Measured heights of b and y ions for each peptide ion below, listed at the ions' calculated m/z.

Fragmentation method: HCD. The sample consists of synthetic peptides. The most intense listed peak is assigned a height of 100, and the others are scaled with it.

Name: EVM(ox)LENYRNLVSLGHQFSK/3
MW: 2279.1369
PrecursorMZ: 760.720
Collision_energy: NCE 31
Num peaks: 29
147.113 21 y1
229.118 21 b2
234.145 12 y2
323.669 5 y5(2+)
352.180 5 y6(2+)
376.154 23 b3
381.213 17 y3
408.722 9 y7(2+)
452.238 15 y8(2+)
509.272 19 y4
583.269 6 b9(2+)
639.811 7 b10(2+)
646.331 21 y5
693.386 12 y12(2+)
703.352 49 y6
732.861 7 b12(2+)
774.918 14 y13(2+)
816.436 19 y7
831.939 43 y14(2+)
886.443 10 b15(2+)
896.460 69 y15(2+)
903.468 100 y8
953.003 72 y16(2+)
1002.537 33 y9
1026.520 43 y17(2+)
1067.523 5 b18(2+)
1115.621 3 y10
1165.531 6 b9
1278.615 5 b10

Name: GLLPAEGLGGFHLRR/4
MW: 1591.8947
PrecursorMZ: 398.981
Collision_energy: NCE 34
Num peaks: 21
171.113 18 b2
175.119 34 y1
262.489 2 y6(3+)
281.496 3 y7(3+)
284.197 7 b3
291.185 8 y4(2+)
331.220 2 y2
364.719 5 y5(2+)
381.250 3 b4
393.230 13 y6(2+)
421.741 100 y7(2+)
437.242 8 y12(3+)
444.304 2 y3
452.287 2 b5
478.283 12 y8(2+)
506.794 57 y9(2+)
571.315 39 y10(2+)
606.833 68 y11(2+)
638.351 3 b7
655.360 10 y12(2+)
842.474 2 y7

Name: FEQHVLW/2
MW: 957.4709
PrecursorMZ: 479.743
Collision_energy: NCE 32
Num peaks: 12
205.097 97 y1
271.622 7 b4(2+)
277.118 16 b2
318.181 27 y2
321.156 8 b5(2+)
405.177 11 b3
542.236 100 b4
554.309 11 y4
641.304 90 b5
682.367 5 y5
754.388 27 b6
811.410 10 y6